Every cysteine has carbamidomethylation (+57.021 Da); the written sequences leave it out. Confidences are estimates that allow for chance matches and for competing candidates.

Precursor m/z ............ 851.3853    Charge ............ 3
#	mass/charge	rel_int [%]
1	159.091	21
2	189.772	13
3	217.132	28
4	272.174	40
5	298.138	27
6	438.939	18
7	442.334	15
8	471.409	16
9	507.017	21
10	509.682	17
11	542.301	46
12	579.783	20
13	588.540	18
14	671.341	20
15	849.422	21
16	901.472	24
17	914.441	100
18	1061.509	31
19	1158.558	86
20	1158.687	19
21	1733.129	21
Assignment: WLPAEYEDGVSM[Oxidation]PFGWT[Formyl]PGVNR
Confidence: very low
Not ruled out: W[Oxidation]LPAEYEDGVSMPFGWT[Formyl]PGVNR (very low)
Precursor neutral mass: 2551.134 Da
Fragment ions, assuming the first: Imm-W = 159.091; a2 = 272.174; internal-PAE = 298.138; y5 = 542.301; y10(2+) = 579.783; y6 = 671.341; y8 = 914.441; y9 = 1061.509; y10 = 1158.558

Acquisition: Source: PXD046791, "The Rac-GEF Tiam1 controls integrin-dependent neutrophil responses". Source organism: Mus musculus. The sample: material: neutrophils; treatment: fMLP; bait GST-Rac1-G15A; extract: GST-Rac1-G15A pull-down, high-pH reversed-phase fractions. Proteins were proteolysed with trypsin. Run on Orbitrap Fusion Lumos, fragmented with HCD.